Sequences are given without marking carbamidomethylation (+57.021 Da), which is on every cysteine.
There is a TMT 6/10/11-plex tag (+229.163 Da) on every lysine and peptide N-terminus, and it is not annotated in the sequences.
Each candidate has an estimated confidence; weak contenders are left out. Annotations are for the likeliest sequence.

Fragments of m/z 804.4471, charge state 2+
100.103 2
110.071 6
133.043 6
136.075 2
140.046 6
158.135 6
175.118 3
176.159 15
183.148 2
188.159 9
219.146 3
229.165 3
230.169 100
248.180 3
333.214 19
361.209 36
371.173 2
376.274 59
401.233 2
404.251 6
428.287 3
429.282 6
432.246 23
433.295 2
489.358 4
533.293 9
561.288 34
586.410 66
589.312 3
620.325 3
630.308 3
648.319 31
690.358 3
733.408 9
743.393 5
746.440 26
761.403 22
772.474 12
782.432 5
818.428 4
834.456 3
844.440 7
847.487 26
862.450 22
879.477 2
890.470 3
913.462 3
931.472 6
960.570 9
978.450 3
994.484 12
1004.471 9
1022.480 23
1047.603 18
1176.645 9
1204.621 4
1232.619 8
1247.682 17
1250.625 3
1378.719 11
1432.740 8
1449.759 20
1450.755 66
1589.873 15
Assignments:
y1 +K: 376.274
y2 +L: 489.358
y3 +P: 586.410
y4 +C: 746.440
y5 +T: 847.487
y6 +L: 960.570
y7 +S: 1047.603
y8 +E: 1176.645
y9 +A: 1247.682
b1 +M: 361.209
b2 +A: 432.246
b3 +E: 561.288
b4 +S: 648.319
b5 +L: 761.403
b6 +T: 862.450
b7 +C: 1022.480
b9 +PL: 1232.619
b4-H2O: 630.308
b5-H2O: 743.393
b6-H2O: 844.440
b7-H2O: 1004.471
a1: 333.214
a2: 404.251
a3: 533.293
a4: 620.325
a5: 733.408
a6: 834.456
a7: 994.484
a9: 1204.621
CPL internal: 371.173
imm. C(cam): 133.043
tag ion: 230.169
Likeliest peptide: MAESLTCPLK, 99%
Modified residues: only the fixed ones
Formula: C64[13C]8H124N14[15N]2O20S2
Cleavages seen: 9 of 9
Residues whose order the peaks leave open: none

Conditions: Organism: Nematostella vectensis. Experimental condition: material: decellularized mesoglea (extracellular matrix). The protein sample was treated with trypsin for digestion. Acquired on Q Exactive.